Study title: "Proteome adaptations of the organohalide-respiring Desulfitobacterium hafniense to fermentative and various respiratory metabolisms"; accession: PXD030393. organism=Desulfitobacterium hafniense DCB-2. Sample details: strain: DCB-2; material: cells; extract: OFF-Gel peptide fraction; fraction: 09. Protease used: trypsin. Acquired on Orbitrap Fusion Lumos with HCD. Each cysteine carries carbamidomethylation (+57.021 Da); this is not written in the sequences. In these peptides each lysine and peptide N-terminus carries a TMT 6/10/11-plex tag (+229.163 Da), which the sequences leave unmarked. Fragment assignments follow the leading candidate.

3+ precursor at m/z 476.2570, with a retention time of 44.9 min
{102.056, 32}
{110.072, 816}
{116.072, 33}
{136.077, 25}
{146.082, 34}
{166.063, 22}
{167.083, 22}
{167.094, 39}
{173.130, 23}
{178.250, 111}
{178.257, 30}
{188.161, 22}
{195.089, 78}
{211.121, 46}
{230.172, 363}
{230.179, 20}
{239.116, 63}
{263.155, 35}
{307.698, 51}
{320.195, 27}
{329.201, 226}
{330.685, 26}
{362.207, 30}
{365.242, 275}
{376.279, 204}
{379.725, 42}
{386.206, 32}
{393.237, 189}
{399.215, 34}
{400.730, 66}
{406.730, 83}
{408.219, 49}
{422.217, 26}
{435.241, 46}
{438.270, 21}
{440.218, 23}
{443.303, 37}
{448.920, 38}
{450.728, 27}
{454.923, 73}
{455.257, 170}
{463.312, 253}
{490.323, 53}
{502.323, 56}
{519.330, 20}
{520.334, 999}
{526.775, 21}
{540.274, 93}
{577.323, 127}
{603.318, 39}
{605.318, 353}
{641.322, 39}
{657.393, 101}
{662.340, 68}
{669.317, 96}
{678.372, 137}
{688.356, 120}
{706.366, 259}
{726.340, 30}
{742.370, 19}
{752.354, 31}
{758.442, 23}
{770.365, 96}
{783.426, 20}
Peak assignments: {"102.056": "imm. E", "110.072": "imm. H", "136.077": "imm. Y", "167.094": "internal-HG-CO", "195.089": "internal-HG", "211.121": "internal-TH-CO", "230.172": "whole tag", "239.116": "internal-TH", "320.195": "y4-H2O 2+", "329.201": "y4 2+", "365.242": "a1", "376.279": "y1", "379.725": "y5 2+", "393.237": "b1", "435.241": "y6-H2O 2+", "454.923": "precursor-CH4SO 3+", "463.312": "y2", "502.323": "y3-H2O", "520.334": "y3", "540.274": "b2", "605.318": "b3-CH4SO", "641.322": "a3", "657.393": "y4", "669.317": "b3", "706.366": "b4-CH4SO", "742.370": "a4", "752.354": "b4-H2O", "758.442": "y5", "770.365": "b4"}
Peptide: YM[+15.9949]ETHGSK [near certain, 99%]
Mods: oxidation on M2 | Monoisotopic mass: 1425.7328 Da | Precursor error: +11.5 ppm | Matched intensity: 74% | Protein match: CoA-substrate-specific enzyme activase (Dhaf_2933, B8FYN3) | Position in protein: 848-855 | Protein's organism: Desulfitobacterium hafniense | Specificity: one end was not made by the enzyme | Residues the ladder does not order: none